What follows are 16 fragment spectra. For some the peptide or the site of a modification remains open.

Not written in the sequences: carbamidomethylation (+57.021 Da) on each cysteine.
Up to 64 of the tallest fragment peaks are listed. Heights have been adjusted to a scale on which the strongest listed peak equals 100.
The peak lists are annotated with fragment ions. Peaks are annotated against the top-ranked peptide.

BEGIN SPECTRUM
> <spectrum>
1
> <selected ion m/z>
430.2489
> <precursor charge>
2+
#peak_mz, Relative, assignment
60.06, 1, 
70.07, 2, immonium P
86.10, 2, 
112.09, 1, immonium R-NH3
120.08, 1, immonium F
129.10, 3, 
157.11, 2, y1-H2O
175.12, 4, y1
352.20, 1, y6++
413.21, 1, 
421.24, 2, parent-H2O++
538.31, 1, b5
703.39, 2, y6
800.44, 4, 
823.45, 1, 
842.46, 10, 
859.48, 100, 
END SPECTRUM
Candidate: RPANVFR
P(correct): 0.90

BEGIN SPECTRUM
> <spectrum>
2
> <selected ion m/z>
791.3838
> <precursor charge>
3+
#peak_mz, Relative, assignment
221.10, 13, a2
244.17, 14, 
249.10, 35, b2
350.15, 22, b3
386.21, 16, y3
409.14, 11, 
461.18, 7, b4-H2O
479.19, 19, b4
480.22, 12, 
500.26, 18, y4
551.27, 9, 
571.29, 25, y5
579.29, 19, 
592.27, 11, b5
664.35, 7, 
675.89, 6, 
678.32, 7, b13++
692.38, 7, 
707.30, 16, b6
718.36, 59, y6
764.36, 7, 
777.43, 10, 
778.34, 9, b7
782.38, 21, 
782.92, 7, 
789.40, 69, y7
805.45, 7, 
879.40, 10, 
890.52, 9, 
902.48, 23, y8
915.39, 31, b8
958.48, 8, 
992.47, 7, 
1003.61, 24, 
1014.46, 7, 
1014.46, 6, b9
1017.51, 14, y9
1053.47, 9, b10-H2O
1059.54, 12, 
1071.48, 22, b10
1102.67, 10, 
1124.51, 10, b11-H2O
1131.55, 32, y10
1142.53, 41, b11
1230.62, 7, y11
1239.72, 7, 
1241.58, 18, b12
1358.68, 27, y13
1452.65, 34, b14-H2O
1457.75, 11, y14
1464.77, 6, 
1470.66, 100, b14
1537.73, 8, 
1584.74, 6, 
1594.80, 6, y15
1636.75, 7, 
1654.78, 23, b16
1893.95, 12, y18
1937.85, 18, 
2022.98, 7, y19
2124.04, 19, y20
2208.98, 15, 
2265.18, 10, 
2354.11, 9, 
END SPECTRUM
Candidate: (-17.03)-QHTEIDAHVGAVNDLAFANPNR
P(correct): 0.99

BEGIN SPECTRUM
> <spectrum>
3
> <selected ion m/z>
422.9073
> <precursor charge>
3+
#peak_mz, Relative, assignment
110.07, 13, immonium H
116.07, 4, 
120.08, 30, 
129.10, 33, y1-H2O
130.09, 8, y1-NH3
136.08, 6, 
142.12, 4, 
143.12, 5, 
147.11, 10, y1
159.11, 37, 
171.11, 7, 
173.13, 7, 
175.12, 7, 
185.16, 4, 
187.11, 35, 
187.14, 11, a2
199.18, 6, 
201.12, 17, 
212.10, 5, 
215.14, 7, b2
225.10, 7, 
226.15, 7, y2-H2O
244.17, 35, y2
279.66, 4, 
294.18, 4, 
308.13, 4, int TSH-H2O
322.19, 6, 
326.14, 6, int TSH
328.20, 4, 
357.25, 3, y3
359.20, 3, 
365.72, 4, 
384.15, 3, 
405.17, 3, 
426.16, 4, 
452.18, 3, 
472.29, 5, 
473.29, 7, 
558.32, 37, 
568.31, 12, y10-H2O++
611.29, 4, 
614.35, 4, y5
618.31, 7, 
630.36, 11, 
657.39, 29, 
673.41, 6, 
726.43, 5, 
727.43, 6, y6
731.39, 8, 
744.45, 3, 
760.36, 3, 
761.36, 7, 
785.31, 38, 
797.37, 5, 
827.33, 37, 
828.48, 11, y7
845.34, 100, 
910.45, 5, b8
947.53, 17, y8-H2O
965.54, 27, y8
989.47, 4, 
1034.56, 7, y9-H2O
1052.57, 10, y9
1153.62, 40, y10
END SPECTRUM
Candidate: ITSHTLQELPK
P(correct): 0.99

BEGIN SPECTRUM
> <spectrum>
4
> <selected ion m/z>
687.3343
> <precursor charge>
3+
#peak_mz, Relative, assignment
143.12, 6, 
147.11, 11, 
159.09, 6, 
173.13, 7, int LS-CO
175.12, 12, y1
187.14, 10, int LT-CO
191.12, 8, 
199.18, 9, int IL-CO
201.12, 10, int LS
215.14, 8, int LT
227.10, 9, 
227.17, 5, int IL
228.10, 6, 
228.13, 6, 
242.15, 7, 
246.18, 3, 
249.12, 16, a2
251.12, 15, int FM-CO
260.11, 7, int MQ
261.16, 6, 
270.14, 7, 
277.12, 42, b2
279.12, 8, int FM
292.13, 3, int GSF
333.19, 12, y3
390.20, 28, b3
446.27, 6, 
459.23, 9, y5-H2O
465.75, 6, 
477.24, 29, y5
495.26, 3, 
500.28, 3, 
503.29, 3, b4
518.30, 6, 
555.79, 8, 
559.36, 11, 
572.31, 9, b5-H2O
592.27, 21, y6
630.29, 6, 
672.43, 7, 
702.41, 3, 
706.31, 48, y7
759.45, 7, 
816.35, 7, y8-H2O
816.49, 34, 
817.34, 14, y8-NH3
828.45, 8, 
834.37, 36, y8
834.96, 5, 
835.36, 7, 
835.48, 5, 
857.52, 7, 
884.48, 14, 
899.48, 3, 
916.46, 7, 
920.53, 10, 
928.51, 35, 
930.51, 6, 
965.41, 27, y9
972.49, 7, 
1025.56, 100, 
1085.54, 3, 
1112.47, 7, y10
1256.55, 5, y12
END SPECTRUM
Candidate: FEILSLTGSFMQNDSGGTR
P(correct): 0.99

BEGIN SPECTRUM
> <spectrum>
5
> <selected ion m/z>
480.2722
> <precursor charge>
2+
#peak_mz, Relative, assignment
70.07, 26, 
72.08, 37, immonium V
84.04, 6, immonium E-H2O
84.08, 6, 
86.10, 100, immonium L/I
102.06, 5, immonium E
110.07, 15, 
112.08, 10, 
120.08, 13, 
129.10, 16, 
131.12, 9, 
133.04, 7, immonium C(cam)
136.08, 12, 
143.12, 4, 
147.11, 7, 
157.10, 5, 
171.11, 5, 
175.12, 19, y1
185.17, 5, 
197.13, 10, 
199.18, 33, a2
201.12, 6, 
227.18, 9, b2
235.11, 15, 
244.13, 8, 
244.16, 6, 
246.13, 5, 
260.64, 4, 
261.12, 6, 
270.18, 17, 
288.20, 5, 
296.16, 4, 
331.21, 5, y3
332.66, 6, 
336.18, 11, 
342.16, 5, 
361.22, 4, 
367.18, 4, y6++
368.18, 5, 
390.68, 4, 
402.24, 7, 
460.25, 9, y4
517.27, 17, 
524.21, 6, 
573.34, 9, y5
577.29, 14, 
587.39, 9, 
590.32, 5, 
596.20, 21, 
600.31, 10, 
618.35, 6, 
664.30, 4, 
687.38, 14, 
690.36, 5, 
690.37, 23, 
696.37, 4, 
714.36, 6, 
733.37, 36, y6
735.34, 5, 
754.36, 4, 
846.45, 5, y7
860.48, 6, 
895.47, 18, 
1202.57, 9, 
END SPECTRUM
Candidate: LLCLEGVR
P(correct): 0.99

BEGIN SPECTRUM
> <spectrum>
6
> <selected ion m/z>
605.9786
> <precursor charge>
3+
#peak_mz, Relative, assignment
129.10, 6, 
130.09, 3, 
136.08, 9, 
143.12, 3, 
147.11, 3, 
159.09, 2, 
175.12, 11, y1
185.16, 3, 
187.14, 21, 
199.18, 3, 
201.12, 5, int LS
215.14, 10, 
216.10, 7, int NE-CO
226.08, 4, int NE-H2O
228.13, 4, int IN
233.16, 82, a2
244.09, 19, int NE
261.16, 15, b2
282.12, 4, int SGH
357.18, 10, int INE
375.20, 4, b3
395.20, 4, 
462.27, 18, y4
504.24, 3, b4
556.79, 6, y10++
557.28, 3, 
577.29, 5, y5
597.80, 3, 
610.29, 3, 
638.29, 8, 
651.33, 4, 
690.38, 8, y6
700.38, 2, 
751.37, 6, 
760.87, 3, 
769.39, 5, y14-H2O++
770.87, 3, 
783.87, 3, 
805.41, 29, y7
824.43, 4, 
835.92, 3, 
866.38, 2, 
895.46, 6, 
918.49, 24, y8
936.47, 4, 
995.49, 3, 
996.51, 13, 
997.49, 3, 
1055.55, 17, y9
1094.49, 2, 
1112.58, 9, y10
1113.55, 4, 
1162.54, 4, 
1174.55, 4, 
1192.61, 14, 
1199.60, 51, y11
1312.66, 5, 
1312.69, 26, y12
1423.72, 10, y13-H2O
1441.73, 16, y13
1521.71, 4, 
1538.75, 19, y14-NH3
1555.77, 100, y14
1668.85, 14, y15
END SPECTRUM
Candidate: FINELSGHIDLDSTVR
P(correct): 0.99

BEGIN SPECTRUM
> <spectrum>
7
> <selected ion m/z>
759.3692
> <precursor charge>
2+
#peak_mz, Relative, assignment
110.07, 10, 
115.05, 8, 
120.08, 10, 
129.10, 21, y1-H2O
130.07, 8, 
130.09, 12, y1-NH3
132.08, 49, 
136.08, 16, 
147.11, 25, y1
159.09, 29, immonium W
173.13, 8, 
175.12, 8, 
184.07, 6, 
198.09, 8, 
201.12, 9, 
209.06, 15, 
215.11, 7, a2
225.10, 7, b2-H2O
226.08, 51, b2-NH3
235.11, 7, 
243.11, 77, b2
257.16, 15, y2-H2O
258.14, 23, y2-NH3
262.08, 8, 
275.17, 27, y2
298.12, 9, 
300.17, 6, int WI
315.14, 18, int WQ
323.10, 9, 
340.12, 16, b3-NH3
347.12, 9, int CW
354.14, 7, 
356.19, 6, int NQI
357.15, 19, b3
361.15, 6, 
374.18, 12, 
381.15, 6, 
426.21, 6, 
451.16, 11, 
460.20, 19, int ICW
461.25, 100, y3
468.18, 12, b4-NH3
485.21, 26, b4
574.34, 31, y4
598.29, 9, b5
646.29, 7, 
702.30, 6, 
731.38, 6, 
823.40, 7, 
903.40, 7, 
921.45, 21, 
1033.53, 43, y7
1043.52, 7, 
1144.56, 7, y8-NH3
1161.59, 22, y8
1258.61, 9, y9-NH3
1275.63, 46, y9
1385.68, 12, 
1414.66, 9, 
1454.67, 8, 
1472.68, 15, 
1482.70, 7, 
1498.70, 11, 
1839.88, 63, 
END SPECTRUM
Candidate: NQNQICWIWQK
P(correct): 0.75
Runners-up: NQNQICWLWQK 0.25
These differ only by I and L, which have the same mass.

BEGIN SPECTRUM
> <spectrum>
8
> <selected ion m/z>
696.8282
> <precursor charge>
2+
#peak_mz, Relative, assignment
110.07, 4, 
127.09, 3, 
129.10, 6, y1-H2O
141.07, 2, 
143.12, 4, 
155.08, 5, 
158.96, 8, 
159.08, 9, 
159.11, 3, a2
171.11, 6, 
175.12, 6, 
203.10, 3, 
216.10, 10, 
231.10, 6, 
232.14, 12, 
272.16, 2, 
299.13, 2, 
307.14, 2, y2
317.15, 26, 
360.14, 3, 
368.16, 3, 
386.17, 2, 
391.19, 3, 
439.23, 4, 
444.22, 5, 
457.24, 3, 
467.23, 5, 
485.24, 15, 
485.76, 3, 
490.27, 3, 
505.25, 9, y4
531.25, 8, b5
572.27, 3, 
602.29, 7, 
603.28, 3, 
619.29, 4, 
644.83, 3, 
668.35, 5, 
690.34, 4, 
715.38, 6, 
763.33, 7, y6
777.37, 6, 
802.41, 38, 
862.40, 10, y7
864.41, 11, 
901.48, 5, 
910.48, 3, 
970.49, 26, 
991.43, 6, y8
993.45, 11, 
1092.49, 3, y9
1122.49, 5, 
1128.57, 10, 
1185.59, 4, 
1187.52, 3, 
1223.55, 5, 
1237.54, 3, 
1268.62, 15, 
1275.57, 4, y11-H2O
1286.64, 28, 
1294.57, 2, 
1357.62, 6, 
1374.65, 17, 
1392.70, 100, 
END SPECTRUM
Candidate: VSNTEVEEPTCK
P(correct): 0.90

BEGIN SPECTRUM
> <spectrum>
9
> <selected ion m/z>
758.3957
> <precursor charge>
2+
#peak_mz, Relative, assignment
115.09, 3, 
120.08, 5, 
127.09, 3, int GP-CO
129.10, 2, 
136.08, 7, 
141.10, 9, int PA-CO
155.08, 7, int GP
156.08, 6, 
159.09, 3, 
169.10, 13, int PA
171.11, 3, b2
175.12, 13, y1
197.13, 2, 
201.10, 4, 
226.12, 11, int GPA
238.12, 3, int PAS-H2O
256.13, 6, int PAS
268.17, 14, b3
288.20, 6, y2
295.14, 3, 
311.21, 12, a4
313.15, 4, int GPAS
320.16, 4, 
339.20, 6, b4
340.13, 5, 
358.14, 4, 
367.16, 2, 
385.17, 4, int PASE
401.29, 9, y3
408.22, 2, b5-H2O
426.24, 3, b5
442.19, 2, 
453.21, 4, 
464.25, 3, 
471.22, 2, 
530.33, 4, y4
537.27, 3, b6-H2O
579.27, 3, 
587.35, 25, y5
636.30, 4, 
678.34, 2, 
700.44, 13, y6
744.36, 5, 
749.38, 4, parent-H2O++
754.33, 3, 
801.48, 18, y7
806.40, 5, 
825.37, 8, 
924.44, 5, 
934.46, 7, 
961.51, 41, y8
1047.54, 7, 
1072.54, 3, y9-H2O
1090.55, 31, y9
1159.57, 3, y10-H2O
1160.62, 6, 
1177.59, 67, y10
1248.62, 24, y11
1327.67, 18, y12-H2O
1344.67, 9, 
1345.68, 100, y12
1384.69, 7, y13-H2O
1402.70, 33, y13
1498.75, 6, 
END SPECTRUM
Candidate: LGPASECTLGELLR
P(correct): 0.99

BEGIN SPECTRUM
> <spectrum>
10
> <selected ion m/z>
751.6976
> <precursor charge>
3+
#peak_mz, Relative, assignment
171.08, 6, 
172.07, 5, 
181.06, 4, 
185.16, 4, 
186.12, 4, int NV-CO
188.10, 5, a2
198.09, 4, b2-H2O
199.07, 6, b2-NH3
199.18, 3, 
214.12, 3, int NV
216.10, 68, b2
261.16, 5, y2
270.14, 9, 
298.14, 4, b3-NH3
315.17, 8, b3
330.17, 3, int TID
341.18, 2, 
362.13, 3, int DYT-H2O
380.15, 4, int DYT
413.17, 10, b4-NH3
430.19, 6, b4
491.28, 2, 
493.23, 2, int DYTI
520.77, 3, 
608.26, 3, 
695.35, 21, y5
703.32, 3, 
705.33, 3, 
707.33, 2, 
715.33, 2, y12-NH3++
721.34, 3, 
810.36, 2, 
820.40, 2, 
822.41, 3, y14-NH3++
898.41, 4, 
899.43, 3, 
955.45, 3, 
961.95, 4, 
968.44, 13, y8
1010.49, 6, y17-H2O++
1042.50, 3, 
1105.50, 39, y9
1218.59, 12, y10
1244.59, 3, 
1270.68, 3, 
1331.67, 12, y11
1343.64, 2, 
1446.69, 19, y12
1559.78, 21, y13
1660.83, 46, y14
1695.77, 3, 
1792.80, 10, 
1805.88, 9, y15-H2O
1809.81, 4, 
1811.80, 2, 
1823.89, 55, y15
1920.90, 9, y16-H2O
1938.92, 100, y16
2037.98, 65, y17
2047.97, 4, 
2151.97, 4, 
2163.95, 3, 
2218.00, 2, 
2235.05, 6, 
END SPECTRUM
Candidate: TNVDYTIDLLHASDYRDNK
P(correct): 0.99

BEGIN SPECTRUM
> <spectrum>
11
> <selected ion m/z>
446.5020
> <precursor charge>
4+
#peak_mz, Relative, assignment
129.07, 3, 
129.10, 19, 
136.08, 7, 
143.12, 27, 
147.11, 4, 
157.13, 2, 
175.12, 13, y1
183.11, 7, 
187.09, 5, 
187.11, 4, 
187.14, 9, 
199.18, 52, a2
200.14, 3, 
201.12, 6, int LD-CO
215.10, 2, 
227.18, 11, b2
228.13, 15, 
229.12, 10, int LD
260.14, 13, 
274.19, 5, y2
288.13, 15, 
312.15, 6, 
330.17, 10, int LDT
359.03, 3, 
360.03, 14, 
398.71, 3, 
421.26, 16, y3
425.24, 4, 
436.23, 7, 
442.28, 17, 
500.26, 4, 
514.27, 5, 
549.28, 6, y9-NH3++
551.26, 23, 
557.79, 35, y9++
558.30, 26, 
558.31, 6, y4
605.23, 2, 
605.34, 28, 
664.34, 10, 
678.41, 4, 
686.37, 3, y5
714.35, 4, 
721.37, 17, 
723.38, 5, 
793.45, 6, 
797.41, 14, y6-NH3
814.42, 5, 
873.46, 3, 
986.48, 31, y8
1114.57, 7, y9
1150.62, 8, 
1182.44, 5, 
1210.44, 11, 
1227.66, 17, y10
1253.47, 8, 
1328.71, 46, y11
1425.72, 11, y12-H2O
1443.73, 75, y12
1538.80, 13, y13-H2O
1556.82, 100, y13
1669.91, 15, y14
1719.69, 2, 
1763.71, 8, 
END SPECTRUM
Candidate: LILDTIKGDQQHFVR
P(correct): 0.99

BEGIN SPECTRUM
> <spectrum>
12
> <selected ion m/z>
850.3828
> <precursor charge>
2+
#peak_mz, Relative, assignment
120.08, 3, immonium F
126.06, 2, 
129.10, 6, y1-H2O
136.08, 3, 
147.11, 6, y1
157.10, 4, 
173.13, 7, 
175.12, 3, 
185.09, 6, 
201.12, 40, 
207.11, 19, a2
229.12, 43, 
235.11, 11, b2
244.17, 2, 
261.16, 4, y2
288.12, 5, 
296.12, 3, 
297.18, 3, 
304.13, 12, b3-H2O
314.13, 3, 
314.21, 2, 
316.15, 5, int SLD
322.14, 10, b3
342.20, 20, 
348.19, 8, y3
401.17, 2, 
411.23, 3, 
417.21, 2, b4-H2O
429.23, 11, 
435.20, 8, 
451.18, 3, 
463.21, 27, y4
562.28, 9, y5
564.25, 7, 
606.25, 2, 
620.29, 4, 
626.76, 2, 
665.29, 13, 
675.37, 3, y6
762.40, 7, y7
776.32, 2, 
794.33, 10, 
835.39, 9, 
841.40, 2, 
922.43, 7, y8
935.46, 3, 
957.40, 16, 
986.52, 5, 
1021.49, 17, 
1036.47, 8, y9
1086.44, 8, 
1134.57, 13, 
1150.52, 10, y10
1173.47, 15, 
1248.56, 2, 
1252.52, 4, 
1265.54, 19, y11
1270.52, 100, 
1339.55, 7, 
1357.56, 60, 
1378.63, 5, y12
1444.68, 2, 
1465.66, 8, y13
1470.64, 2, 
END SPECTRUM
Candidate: SFSLDNNCSLVDSNK
P(correct): 0.99
Probable co-eluting peptide: DLISPSEYETECQK (2+, m/z 849.88): 229.12 b2, 342.20 b3, 429.23 b4, 435.20 y3, 564.25 y4, 665.29 y5, 794.33 y6, 957.40 y7, 1086.44 y8, 1173.47 y9, 1270.52 y10, 1357.56 y11, 1470.64 y12

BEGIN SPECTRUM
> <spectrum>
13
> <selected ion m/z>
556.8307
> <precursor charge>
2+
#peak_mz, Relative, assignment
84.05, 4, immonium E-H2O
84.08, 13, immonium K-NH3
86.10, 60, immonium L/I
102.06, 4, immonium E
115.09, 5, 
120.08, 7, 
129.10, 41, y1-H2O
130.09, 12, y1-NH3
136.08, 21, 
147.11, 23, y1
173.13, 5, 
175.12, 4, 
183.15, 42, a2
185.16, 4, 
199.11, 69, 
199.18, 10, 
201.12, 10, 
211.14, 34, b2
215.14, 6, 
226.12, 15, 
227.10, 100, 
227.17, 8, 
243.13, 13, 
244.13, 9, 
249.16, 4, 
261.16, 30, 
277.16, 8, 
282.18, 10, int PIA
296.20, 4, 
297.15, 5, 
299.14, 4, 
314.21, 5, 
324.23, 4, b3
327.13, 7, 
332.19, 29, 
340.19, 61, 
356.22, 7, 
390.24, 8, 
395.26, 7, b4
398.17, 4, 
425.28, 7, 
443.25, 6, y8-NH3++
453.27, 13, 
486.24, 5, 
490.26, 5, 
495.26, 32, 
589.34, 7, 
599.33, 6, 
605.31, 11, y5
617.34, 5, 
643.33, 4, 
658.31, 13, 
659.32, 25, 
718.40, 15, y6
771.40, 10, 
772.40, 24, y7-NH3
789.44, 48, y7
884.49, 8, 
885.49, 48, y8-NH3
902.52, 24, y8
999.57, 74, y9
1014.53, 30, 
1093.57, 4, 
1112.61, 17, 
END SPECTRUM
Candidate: LPIAISELEK
P(correct): 0.99

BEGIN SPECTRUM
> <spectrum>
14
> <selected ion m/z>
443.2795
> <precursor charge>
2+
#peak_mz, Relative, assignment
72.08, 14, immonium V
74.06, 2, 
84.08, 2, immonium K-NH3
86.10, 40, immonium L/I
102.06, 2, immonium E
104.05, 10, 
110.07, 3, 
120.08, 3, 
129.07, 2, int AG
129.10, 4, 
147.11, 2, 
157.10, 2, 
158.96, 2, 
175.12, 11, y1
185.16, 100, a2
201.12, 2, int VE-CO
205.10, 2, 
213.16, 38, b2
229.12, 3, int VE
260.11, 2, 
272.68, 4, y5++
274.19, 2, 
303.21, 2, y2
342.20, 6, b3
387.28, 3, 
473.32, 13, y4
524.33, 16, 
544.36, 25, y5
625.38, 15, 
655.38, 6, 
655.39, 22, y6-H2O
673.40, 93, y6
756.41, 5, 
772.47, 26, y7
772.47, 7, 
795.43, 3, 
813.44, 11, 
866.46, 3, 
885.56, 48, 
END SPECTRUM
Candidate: LVEAGLKR
P(correct): 0.99

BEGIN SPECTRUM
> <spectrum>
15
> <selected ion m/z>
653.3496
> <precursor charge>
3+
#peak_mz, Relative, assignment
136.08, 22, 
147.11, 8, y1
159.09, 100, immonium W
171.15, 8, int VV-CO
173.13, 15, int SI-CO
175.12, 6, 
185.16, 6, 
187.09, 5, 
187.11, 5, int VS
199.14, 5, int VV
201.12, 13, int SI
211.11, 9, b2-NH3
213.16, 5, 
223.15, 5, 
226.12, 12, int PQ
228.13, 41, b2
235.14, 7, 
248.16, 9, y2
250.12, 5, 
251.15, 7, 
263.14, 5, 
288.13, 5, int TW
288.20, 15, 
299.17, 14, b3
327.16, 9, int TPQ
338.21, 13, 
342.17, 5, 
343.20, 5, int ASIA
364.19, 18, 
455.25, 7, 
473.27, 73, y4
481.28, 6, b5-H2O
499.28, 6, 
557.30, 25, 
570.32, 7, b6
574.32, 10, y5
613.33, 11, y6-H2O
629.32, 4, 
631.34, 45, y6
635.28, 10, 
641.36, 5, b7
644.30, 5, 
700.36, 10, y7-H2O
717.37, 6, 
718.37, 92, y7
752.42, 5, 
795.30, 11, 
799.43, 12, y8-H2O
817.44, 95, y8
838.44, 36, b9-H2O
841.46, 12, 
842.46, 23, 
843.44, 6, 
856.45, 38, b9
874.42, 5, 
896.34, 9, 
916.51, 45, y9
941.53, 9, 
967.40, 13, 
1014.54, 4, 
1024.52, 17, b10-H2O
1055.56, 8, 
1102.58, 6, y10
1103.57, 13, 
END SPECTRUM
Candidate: VQASIAANTWVVSGTPQTK
P(correct): 0.99

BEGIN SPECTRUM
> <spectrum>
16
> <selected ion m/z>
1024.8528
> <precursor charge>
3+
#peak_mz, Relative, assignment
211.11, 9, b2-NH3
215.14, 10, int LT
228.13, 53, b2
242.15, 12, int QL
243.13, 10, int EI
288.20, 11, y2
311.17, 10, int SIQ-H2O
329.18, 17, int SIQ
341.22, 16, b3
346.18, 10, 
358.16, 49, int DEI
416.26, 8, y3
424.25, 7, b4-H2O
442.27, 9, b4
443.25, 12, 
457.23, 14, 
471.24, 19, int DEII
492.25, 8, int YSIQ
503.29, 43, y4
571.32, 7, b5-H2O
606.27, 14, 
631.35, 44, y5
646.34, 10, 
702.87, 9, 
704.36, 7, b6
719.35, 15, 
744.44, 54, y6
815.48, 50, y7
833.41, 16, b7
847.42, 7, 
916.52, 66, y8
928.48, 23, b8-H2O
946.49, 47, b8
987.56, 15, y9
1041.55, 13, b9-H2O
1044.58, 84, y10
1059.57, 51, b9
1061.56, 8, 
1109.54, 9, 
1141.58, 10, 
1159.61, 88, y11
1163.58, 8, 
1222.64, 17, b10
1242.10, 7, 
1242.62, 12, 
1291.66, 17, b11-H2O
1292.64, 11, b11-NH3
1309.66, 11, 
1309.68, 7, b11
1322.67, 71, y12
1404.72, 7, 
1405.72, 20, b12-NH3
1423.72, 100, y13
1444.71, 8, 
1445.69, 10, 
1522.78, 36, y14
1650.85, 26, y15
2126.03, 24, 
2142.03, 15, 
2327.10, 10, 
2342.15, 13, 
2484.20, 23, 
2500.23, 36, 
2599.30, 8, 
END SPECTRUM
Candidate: VQLTFDEIIYSIQVTYDGATALQSQLR
P(correct): 0.90

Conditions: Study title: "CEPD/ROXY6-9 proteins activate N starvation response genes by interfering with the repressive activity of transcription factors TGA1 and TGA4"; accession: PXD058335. The specimen is from Arabidopsis thaliana. Proteins were digested with trypsin. Data acquired on Q Exactive HF. Charge deconvolution was applied to those fragments whose charge was readable.